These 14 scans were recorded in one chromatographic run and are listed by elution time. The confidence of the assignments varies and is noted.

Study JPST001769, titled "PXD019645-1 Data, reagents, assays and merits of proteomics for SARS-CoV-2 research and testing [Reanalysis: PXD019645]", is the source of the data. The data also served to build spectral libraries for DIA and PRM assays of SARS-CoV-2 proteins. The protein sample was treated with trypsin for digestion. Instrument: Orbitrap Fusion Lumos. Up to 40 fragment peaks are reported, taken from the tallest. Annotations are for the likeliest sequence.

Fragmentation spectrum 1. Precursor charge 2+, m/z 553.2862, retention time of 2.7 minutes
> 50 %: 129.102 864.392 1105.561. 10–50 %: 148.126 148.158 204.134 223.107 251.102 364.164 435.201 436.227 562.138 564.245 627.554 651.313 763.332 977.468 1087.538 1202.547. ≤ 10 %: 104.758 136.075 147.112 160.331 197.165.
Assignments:
- y1-H2O, 129.10
- y1, 147.11
- y2, 204.13
- y3, 364.16
- y4, 435.20
- y5, 564.25
- y7, 763.33
- y8, 864.39
- y9, 977.47
- parent, 1105.56
Call: KLTAQEAC[Carbamidomethyl]GK, 0.99
Calculated mass: 1104.5597 Da; Intensity explained: 60%

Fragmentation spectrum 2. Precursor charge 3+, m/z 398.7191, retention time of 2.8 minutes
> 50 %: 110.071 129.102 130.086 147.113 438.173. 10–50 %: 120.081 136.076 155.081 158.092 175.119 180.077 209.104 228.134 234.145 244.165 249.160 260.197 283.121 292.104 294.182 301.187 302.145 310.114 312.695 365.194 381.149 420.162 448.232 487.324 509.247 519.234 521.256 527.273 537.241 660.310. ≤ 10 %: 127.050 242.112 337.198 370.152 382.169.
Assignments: no ion series assigned
Call: no peptide assigned
Seems to contain ions of: GDHAGVLK (2+, m/z 398.72): y1 147.11, y2 260.20, b3 310.11, b4 381.15, b5 438.17, y5 487.32, b6 537.24

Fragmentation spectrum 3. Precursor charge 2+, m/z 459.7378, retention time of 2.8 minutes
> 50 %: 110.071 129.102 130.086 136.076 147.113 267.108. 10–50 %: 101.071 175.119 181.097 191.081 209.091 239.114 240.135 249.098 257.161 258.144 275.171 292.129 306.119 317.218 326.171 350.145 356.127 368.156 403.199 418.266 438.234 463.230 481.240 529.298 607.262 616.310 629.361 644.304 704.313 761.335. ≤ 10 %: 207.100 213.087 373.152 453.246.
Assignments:
- Q immonium, 101.07
- y1-H2O, 129.10
- y1-NH3, 130.09
- y1, 147.11
- y2-H2O, 257.16
- y2-NH3, 258.14
- y2, 275.17
- b4, 373.15
- int(AM[Oxidation]LA), 403.20
- y5-NH3, 529.30
- a7, 616.31
- y6-CH4SO, 629.36
- b7, 644.30
Call: GPAM[Oxidation]LASQK, 0.40; else TREEQQK, 0.05
More than one sequence is compatible with the scan.

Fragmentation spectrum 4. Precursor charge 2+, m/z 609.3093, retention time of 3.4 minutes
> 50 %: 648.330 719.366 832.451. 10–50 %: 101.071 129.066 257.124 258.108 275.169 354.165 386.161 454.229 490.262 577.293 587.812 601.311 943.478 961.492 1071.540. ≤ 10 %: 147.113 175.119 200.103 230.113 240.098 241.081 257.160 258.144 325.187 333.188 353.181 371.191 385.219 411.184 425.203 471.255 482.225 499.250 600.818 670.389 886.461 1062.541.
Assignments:
- a2, 101.07
- b2, 129.07
- y1, 147.11
- int(AQ), 200.10
- int(AAS), 230.11
- b3-NH3, 240.10
- b3, 257.12
- y2-H2O, 257.16
- int(QE), 258.11
- y2-NH3, 258.14
- y2, 275.17
- int(QEL-H2O), 353.18
- int(QEL), 371.19
- y3-H2O, 385.22
- a5, 471.26
- b5-NH3, 482.23
- y4, 490.26
- b5, 499.25
- y5, 577.29
- y6, 648.33
- y7, 719.37
- y8, 832.45
- y9-H2O, 943.48
- y9, 961.49
- y10-H2O, 1071.54
Call: GAQELAASSQQK, 0.99
Calculated mass: 1216.6048 Da; Intensity explained: 77%

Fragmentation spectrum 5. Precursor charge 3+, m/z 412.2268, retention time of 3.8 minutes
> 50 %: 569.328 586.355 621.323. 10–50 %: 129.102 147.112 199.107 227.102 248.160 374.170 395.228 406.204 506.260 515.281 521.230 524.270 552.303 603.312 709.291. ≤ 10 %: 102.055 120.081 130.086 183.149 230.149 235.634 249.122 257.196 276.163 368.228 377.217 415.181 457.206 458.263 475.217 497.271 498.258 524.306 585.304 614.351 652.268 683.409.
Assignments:
- E immonium, 102.06
- F immonium, 120.08
- b2^2, 129.10
- y1-NH3, 130.09
- y1, 147.11
- int(PE-CO), 199.11
- int(PE), 227.10
- y2-H2O, 230.15
- y2, 248.16
- int(FT), 249.12
- b2, 257.20
- b3-H2O, 368.23
- int(PEF), 374.17
- y3-H2O, 377.22
- y3, 395.23
- int(PEFT), 475.22
- b4-H2O, 497.27
- b4-NH3, 498.26
- y4-H2O, 506.26
- b4, 515.28
- y4, 524.27
- a5, 586.36
- y5-H2O, 603.31
- b5, 614.35
- y5, 621.32
Call: KKEEVPEFTK, 0.99
Calculated mass: 1233.6605 Da; Intensity explained: 70%

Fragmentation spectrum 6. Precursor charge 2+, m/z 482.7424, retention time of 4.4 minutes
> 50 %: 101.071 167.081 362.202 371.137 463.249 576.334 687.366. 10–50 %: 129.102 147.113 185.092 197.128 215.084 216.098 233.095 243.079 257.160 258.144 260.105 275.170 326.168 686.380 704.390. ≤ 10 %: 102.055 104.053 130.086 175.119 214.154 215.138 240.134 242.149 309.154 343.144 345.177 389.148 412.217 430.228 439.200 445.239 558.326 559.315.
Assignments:
- Q immonium, 101.07
- a1, 102.06
- M immonium, 104.05
- y1-H2O, 129.10
- y1-NH3, 130.09
- y1, 147.11
- int(LT-H2O), 197.13
- int(QL-CO), 214.15
- int(LT), 215.14
- int(SQ), 216.10
- a2, 233.10
- int(QL), 242.15
- b2-H2O, 243.08
- y2-H2O, 257.16
- y2-NH3, 258.14
- int(MQ), 260.11
- y2, 275.17
- y3-NH3, 345.18
- y3, 362.20
- b3-H2O, 371.14
- b3, 389.15
- int(QLTS), 430.23
- y4-H2O, 445.24
- y4, 463.25
- y5-H2O, 558.33
- y5, 576.33
- y6-H2O, 686.38
- y6-NH3, 687.37
- y6, 704.39
Call: EMQLTSQK, 0.99
Calculated mass: 963.4695 Da; Intensity explained: 78%

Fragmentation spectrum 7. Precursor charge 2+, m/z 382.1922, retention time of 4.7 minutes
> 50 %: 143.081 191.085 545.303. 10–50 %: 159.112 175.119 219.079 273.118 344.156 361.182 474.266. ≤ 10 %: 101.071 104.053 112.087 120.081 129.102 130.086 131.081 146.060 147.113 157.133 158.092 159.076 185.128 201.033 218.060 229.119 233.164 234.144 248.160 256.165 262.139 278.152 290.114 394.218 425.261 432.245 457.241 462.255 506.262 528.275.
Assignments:
- M immonium, 104.05
- R-NH3 immonium, 112.09
- int(AL-CO), 157.13
- y1-NH3, 158.09
- y1, 175.12
- int(AL), 185.13
- a2, 191.09
- b2, 219.08
- int(ALA), 256.17
- y2-NH3, 273.12
- b3, 290.11
- y3-NH3, 344.16
- y3, 361.18
- y4-NH3, 457.24
- y4, 474.27
- y5-NH3, 528.28
- y5, 545.30
Call: SMALADR, 0.95
Calculated mass: 762.3694 Da; Intensity explained: 60%

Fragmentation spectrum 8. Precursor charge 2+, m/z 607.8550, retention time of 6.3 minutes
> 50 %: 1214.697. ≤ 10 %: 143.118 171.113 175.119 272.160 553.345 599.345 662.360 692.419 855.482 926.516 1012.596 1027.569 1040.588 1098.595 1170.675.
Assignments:
- a2, 143.12
- b2, 171.11
- y1, 175.12
- b3, 272.16
- y5, 553.35
- parent-NH3^2, 599.35
- b6, 662.36
- y6-NH3, 692.42
- y7-NH3, 855.48
- y8-NH3, 926.52
- a10, 1012.60
- y9-NH3, 1027.57
- b10, 1040.59
- y10-NH3, 1098.60
- parent, 1214.70
Call: VATAYRPPALR, 0.90
Calculated mass: 1213.6931 Da; Intensity explained: 98%

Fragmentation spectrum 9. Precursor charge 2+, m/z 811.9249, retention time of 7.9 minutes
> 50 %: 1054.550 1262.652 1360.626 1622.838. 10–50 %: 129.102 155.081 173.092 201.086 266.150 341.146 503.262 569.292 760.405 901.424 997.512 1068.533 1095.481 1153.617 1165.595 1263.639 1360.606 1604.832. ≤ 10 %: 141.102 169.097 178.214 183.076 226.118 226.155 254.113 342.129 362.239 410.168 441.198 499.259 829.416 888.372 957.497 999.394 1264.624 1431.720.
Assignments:
- b2, 226.16
- int(PED), 342.13
- int(PEDV), 441.20
- b9^2, 503.26
- b5, 569.29
- y8, 957.50
- y9, 1054.55
- y10, 1153.62
- parent, 1622.84
Call: KPEDVPPEILSNER, 0.90
Calculated mass: 1621.8312 Da; Intensity explained: 34%

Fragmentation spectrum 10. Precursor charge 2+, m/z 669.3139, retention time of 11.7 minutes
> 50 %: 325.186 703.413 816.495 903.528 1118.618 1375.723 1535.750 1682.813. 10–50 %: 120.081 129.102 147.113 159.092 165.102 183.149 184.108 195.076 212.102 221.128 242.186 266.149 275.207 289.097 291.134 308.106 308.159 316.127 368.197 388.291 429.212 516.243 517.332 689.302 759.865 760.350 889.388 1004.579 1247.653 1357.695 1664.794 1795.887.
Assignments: no ion series assigned
Call: unassigned

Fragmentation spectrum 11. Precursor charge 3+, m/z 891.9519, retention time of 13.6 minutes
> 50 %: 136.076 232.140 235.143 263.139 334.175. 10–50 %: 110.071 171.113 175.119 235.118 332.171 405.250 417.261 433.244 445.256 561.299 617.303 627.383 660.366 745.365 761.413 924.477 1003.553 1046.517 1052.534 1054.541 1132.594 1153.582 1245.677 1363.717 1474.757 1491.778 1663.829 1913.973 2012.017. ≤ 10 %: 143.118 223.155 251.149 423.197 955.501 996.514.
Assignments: no ion series assigned
Call: unidentified

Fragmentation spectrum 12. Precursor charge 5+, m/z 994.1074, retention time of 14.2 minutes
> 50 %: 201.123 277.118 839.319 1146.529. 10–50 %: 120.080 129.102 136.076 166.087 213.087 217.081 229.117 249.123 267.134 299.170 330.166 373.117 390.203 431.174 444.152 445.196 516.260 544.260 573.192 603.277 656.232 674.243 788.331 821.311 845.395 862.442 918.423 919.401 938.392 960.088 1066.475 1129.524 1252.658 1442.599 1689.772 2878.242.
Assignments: no ion series assigned
Call: none found

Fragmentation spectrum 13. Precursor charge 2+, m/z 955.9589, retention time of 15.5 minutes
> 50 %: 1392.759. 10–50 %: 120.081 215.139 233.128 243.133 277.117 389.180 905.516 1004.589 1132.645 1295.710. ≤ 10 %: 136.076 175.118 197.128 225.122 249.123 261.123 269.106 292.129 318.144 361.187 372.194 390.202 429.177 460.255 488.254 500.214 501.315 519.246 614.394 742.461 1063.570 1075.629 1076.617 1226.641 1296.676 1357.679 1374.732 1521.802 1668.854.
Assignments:
- F immonium, 120.08
- Y immonium, 136.08
- y1, 175.12
- b2, 269.11
- y9, 1063.57
- y10, 1226.64
- y11, 1357.68
Call: MHGDLMYLFVITAEDR, 0.90
Calculated mass: 1909.9066 Da; Intensity explained: 13%

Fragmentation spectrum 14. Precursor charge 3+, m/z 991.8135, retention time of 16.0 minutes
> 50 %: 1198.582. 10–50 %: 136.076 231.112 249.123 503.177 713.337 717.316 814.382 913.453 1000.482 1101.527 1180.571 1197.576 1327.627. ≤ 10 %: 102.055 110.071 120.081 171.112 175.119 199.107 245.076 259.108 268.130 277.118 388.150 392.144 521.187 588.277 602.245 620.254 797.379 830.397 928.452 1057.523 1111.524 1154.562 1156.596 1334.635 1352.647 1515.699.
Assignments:
- a1, 102.06
- H immonium, 110.07
- F immonium, 120.08
- Y immonium, 136.08
- int(PT-CO), 171.11
- y1, 175.12
- int(PT), 199.11
- int(ED), 245.08
- a2, 249.12
- b2-H2O, 259.11
- b2, 277.12
- b3-H2O, 388.15
- int(FED), 392.14
- b4-H2O, 503.18
- b4, 521.19
- b5-H2O, 602.25
- b5, 620.25
- y5, 713.34
- y6, 814.38
- y7, 913.45
- y8, 1000.48
- y9, 1101.53
- y10-H2O, 1180.57
- y10, 1198.58
- y11, 1327.63
- b12-H2O, 1352.65
- b13-H2O, 1515.70
Call: EFEDVVNILHSSYLEPTSVTNFNYR, 0.90
Calculated mass: 2972.4192 Da; Intensity explained: 81%